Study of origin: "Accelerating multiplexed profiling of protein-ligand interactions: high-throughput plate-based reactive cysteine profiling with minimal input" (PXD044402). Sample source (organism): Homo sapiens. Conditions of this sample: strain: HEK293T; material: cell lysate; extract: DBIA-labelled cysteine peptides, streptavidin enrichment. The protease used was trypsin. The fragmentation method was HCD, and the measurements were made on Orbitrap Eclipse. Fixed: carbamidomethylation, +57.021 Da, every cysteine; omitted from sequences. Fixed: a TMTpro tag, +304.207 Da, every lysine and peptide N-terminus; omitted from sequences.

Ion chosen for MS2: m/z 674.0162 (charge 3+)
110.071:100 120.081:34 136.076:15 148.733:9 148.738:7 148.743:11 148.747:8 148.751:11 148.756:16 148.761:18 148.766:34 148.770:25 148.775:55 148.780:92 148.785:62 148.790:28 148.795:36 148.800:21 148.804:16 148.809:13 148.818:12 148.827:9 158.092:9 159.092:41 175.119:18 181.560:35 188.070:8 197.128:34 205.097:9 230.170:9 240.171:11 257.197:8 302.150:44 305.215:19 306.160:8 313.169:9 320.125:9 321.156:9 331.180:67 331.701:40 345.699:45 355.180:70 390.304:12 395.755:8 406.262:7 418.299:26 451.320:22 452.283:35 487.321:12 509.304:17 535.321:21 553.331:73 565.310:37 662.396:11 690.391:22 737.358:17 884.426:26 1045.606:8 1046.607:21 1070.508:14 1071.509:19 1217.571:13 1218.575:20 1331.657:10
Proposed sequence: FTHLFWFGDLNYR [90%]
Modifications: only the fixed ones | Chemical formula: C93[13C]7H135N21[15N]2O22 | Calculated monoisotopic mass: 2019.0328 Da | Error: -3.0 ppm | Explained intensity: 36% | Bond coverage: 9 of 12 | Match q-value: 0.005 | Order not shown by the fragments: G8-D9, L10-Y12
Fragment matches:
imm(H)	110.071
imm(F)	120.081
imm(Y)	136.076
y1-NH3	158.092
imm(W)	159.092
y1	175.119
tag ion	305.215
int(FGD)	320.125
y2-NH3	321.156
b3^2	345.699
b1	452.283
b2-H2O	535.321
b2	553.331
y4	565.310
a3	662.396
b3	690.391
y6	737.358
y7	884.426
y8	1070.508
y9	1217.571